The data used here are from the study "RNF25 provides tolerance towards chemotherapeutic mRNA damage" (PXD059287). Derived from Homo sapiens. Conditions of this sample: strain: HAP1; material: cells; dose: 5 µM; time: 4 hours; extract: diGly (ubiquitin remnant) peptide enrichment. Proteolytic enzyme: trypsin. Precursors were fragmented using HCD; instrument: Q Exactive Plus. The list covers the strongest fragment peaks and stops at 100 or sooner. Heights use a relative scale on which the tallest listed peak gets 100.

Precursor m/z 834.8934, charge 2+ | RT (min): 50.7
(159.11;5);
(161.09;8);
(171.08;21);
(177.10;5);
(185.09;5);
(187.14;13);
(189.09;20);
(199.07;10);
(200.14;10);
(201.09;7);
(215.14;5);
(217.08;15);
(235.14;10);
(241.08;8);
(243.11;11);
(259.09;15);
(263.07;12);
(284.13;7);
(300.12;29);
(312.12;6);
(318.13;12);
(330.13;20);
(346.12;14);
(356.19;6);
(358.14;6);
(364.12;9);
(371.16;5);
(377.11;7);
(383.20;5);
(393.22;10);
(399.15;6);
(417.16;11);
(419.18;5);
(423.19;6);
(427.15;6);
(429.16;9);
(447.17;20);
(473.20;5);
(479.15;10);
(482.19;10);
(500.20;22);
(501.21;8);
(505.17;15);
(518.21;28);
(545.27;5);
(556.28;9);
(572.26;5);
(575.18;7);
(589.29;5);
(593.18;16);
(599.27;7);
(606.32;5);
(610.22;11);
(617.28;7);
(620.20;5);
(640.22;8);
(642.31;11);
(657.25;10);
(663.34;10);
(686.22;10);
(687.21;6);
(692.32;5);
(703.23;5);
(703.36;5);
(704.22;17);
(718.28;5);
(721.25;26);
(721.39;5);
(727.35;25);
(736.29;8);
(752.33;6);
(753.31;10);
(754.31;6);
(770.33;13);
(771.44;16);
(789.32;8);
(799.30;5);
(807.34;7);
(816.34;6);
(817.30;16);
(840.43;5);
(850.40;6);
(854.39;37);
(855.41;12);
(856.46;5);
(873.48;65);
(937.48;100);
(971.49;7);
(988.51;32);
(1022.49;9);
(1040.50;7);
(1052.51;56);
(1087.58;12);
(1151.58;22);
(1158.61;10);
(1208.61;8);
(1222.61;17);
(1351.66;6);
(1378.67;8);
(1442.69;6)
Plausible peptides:
1. TSEEAVDPLGNYM(ox)VK, 0.99
Modified residues: oxidation on M13 | Backbone bonds with an ion: 10 of 14 | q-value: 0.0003 | Source protein: Sperm-associated antigen 5 (SPAG5, Q96R06) | Organism: Homo sapiens | Measured neutral mass: 1667.772 Da | Order not shown by the fragments: T1-S2, G10-N11, M13-K15
Fragment ions: 393.22 y3, 556.28 y4, 727.35 y6, 840.43 y7, 937.48 y8, 1052.51 y9, 1151.58 y10, 1222.61 y11, 1351.66 y12, 189.09 b2, 318.13 b3, 447.17 b4, 518.21 b5, 617.28 b6, 663.34 y6-CH4SO, 873.48 y8-CH4SO, 988.51 y9-CH4SO, 1087.58 y10-CH4SO, 1158.61 y11-CH4SO, 171.08 b2-H2O, 300.12 b3-H2O, 429.16 b4-H2O, 500.20 b5-H2O, 599.27 b6-H2O, 161.09 a2, 419.18 a4, 589.29 a6, 312.12 int. EEA-H2O, 330.13 int. EEA, 346.12 int. SEE, 383.20 int. AVDP, 417.16 int. SEEA, 545.27 int. PLGNY